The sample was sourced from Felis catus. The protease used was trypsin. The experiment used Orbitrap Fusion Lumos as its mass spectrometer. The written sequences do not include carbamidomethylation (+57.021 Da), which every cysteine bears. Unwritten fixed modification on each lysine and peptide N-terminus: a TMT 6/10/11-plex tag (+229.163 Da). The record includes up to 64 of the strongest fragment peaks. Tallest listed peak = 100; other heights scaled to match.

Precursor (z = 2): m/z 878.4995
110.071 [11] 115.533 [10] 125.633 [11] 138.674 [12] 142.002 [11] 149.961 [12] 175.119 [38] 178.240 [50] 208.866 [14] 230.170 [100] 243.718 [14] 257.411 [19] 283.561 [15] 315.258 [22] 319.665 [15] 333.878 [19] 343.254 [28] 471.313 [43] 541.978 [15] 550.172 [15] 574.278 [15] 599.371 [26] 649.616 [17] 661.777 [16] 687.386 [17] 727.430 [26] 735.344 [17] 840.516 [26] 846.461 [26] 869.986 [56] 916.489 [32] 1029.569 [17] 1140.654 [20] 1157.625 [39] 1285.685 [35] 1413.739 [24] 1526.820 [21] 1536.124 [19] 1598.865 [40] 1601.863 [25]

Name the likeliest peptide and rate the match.
  LQQQLTQAQEALR | 99%

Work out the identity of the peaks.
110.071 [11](unassigned) 115.533 [10](unassigned) 125.633 [11](unassigned) 138.674 [12](unassigned) 142.002 [11](unassigned) 149.961 [12](unassigned) 175.119 [38](y1) 178.240 [50](unassigned) 208.866 [14](unassigned) 230.170 [100](whole tag) 243.718 [14](unassigned) 257.411 [19](unassigned) 283.561 [15](unassigned) 315.258 [22](a1) 319.665 [15](unassigned) 333.878 [19](unassigned) 343.254 [28](b1) 471.313 [43](b2) 541.978 [15](unassigned) 550.172 [15](unassigned) 574.278 [15](unassigned) 599.371 [26](b3) 649.616 [17](unassigned) 661.777 [16](unassigned) 687.386 [17](unassigned) 727.430 [26](b4) 735.344 [17](unassigned) 840.516 [26](b5) 846.461 [26](unassigned) 869.986 [56](p-NH3^2) 916.489 [32](y8) 1029.569 [17](y9) 1140.654 [20](b8) 1157.625 [39](y10) 1285.685 [35](y11) 1413.739 [24](y12) 1526.820 [21](unassigned) 1536.124 [19](unassigned) 1598.865 [40](unassigned) 1601.863 [25](unassigned)

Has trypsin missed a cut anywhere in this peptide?
Zero missed sites.